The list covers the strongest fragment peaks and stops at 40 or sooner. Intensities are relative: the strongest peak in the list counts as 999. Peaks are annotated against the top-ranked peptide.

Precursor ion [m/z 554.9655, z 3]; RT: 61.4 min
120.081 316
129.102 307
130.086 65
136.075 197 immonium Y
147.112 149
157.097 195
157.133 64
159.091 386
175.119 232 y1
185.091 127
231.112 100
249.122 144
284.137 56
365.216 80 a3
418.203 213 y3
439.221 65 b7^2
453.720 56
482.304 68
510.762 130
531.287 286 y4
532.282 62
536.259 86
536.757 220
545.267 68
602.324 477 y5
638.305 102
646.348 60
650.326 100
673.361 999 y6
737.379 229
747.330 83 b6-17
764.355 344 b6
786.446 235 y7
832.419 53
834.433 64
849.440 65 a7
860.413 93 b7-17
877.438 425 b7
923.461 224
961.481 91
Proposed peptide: KYTQENLLAALQDR
Match confidence: almost certain
Other possibilities: none in contention
Modifications: none | Chemical formula: C72H119N21O24 | Precursor error: +0.6 ppm | Intensity explained: 52% | Cleavages seen: 7 of 13

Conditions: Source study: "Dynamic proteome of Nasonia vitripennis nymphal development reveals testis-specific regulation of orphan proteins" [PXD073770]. Sample species: Nasonia vitripennis. Digested with trypsin. Instrument for these spectra: Q Exactive HF.